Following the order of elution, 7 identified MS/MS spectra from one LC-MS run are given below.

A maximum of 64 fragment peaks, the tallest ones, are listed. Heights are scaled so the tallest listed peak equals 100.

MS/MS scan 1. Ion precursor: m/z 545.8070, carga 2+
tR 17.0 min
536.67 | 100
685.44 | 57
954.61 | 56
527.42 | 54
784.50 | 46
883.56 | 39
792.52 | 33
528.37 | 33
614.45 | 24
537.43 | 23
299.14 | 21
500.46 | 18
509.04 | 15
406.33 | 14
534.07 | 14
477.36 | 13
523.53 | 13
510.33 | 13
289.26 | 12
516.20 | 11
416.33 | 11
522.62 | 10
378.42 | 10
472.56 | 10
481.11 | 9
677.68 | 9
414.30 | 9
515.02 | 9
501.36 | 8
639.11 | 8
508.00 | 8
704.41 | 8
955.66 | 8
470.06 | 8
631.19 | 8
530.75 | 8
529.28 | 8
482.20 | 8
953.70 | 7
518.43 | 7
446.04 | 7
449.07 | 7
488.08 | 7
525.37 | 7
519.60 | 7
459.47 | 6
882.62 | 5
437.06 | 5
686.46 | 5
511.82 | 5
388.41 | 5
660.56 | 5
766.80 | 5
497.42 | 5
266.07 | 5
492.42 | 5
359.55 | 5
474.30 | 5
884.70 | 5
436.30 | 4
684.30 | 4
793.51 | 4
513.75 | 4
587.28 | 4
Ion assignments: b3-H2O (289.26) | y3 (299.14) | a4 (378.42) | b4-H2O (388.41) | b4 (406.33) | y4 (414.30) | b5-H2O (459.47) | b5 (477.36) | y5-H2O (525.37) | prec-H2O++ (536.67) | y6 (614.45) | b7-NH3 (660.56) | y7 (685.44) | y7 M+1 (686.46) | y8 (784.50) | b8 (792.52) | b8 M+1 (793.51) | y9 (883.56) | y9 M+1 (884.70) | y10 (954.61) | y10 M+1 (955.66)
Peptide matches:
#1 K[+8.0142]AVVAAEDSGK[+8.0142] (confident)
Mods: a heavy SILAC label on K1 and a heavy SILAC label on K11

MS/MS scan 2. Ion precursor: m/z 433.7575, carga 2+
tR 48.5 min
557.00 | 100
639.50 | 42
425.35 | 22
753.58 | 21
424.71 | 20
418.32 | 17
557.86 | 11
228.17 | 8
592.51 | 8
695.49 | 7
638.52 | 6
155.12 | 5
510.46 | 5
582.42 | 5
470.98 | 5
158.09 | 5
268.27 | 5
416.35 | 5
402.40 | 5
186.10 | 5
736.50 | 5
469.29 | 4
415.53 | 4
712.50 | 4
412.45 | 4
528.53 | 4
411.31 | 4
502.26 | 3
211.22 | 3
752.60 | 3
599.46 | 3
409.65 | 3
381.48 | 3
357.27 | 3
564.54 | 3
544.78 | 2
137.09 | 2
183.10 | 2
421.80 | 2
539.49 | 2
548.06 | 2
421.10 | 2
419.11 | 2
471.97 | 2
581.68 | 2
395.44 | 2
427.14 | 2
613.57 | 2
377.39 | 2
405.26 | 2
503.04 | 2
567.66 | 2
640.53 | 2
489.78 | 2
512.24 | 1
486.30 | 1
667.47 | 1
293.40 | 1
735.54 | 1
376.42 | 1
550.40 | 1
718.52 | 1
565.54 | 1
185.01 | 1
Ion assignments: b2-NH3 (211.22) | b2 (228.17) | y2 (268.27) | b3 (357.27) | y3 (381.48) | prec-H2O++ (424.71) | b4-NH3 (469.29) | y4 (510.46) | b5-NH3 (582.42) | b5 (599.46) | y5 (639.50) | y5 M+1 (640.53) | b6-NH3 (695.49) | b6 (712.50) | y6-NH3 (736.50) | y6 (753.58)
Peptide matches:
#1 LNEEIIK[+8.0142] (confident)
Mods: a heavy SILAC label on K7

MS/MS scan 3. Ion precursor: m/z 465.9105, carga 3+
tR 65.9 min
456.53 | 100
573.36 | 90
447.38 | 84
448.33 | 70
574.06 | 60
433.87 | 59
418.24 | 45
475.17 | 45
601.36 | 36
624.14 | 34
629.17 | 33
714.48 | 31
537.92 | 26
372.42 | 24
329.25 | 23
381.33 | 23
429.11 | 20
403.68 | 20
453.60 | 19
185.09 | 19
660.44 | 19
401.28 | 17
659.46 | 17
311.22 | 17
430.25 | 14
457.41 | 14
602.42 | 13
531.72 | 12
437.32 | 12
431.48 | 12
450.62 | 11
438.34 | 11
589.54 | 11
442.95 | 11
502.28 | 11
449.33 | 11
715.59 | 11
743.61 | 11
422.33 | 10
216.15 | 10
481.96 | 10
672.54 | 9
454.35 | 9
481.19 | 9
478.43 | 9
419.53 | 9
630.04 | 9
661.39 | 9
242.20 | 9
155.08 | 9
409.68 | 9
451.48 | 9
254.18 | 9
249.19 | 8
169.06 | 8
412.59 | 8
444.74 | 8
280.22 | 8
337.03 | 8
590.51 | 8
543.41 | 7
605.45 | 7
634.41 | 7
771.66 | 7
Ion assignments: y1 (155.08) | b2-H2O (169.06) | y2 (254.18) | y6++ (337.03) | y7++ (418.24) | b4-H2O (429.11) | b4 (447.38) | y8++ (475.17) | y9++ (531.72) | b5-H2O (543.41) | y10++ (605.45) | y6 (672.54)
Peptide matches:
#1 EGFINYPHSPVK[+8.0142] (confident)
Mods: a heavy SILAC label on K12

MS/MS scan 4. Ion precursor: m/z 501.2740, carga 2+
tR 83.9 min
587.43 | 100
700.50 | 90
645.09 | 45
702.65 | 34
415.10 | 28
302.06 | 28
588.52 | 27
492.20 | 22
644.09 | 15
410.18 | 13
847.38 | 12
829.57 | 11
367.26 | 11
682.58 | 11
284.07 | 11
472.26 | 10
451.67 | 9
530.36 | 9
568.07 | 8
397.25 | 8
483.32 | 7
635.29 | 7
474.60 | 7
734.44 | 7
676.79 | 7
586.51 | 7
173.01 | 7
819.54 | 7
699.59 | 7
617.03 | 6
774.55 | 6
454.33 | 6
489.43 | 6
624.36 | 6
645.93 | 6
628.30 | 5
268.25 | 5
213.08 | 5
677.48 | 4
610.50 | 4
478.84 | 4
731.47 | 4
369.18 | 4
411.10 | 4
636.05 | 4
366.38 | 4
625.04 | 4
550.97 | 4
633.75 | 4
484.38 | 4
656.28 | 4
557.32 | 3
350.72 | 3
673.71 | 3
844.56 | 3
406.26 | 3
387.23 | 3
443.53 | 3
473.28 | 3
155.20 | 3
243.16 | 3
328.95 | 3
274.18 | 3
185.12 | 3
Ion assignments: b2 (173.01) | y2 (268.25) | a3 (274.18) | b3-H2O (284.07) | b3 (302.06) | y3 (367.26) | a4 (387.23) | b4-H2O (397.25) | b4 or y7++ (415.10) | b5 (472.26) | b5 M+1 (473.28) | prec-H2O++ (492.20) | y4 (530.36) | y5 (587.43) | y5 M+1 (588.52) | b6 (635.29) | y6 (700.50) | b7 (734.44) | y7 (829.57) | b8 (847.38)
Peptide matches:
#1 DGELGYVLK[+8.0142] (confident)
Mods: a heavy SILAC label on K9

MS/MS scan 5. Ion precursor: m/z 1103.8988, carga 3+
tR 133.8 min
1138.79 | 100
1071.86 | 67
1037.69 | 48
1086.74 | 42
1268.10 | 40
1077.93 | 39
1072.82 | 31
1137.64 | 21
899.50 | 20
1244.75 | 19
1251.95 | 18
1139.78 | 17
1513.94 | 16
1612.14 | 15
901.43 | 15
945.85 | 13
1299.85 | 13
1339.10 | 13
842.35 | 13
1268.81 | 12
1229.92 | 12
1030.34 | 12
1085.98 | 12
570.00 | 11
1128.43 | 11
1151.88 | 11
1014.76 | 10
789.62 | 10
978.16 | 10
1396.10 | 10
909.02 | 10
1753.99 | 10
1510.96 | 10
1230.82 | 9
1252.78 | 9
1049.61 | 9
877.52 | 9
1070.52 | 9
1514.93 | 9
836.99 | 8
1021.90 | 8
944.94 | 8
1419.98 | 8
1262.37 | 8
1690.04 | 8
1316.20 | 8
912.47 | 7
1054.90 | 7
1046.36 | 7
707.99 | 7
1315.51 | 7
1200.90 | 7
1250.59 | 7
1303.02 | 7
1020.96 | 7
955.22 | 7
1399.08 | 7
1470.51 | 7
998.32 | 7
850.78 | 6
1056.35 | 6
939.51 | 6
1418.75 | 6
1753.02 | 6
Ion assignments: y11++ (570.00) | b13++ (707.99) | b15++ (850.78) | b16++ (901.43) | b19++ (1030.34) | y10 (1037.69) | b20-H2O++ (1077.93) | b20++ (1086.74) | b21-H2O++ (1128.43) | y11 (1138.79) | y11 M+1 (1139.78) | y12 (1251.95) | y12 M+1 (1252.78) | b12 (1299.85) | b14 (1513.94) | b14 M+1 (1514.93)
Peptide matches:
#1 VGQSSDFDK[+8.0142]LTLDVWTNGSITPQESVSLAAK[+8.0142] (fairly confident)
Mods: a heavy SILAC label on K9 and a heavy SILAC label on K31

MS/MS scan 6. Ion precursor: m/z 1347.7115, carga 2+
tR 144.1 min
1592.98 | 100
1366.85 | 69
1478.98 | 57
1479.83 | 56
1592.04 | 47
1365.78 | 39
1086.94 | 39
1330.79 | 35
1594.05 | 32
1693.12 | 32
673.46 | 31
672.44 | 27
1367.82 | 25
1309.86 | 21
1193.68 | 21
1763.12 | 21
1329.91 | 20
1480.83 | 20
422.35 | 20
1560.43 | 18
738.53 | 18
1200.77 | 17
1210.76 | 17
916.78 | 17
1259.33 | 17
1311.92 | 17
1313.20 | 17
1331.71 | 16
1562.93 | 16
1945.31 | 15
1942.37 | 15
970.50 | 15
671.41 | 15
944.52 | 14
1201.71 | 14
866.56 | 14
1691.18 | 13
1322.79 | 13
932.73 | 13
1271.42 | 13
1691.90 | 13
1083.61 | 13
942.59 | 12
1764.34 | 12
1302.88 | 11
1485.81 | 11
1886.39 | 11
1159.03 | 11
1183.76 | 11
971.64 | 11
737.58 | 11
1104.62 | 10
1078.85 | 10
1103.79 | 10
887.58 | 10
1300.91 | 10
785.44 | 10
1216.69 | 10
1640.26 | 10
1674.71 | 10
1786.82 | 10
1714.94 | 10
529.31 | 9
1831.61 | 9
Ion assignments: y4 (422.35) | b6-H2O (671.41) | b6-NH3 (672.44) | y7 (737.58) | y8 (866.56) | y10 (1078.85) | b10 (1103.79) | y11 (1193.68) | b11 (1216.69) | b12-H2O (1311.92) | b12 (1329.91) | y13 (1365.78) | y14 (1478.98) | y14 M+1 (1479.83) | y15 (1592.04) | y16 (1691.18)
Peptide matches:
#1 QFIGNEPFAVLLGDDIVESEVPAVK[+8.0142] (fairly confident)
Mods: a heavy SILAC label on K25

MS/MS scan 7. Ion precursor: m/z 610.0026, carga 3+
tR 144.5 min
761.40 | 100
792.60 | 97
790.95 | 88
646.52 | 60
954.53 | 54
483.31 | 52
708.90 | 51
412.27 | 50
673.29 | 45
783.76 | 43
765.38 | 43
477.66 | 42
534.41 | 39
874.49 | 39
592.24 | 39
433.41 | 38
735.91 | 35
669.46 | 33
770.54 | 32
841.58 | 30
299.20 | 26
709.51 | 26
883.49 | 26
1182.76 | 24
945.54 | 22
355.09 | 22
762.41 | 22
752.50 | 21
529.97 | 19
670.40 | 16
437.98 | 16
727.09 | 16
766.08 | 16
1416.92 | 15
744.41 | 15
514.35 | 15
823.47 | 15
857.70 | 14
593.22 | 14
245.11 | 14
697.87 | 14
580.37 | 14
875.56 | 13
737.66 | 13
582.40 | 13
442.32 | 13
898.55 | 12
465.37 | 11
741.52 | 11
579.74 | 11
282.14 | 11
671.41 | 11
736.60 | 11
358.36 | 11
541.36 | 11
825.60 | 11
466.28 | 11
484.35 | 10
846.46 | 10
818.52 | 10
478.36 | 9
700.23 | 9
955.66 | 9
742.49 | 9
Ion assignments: b2 (245.11) | y2-NH3 (282.14) | y2 (299.20) | b3 (358.36) | y3 (412.27) | b8-H2O++ (433.41) | y7++ (437.98) | b8++ (442.32) | b9++ (477.66) | y4 (483.31) | y4 M+1 (484.35) | y9++ (529.97) | b10++ (534.41) | y10++ (580.37) | b11++ (592.24) | y5 (646.52) | b6 (669.46) | b6 M+1 (670.40) | b12++ (673.29) | b13++ (708.90) | y13-H2O++ (727.09) | y13++ (735.91) | y6-NH3 (744.41) | b7-H2O (752.50) | y6 (761.40) | y6 M+1 (762.41) | b14++ (765.38) | b7 (770.54) | y14++ (792.60) | y7 (874.49) | y7 M+1 (875.56) | b8 (883.49) | y8 (945.54) | b9 (954.53) | b9 M+1 (955.66) | b11 (1182.76) | b13 (1416.92)
Peptide matches:
#1 IMLPDVTIALDYALNR[+10.0083] (confident)
Mods: a heavy SILAC label on R16

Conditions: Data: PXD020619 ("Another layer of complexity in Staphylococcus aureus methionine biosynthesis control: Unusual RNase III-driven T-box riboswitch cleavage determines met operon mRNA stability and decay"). Sample organism: Staphylococcus aureus subsp. aureus str. Newman. The peptides result from digestion with trypsin. Fragmentation by CID. Fragments were measured at unit resolution, so match them within 0.5 m/z.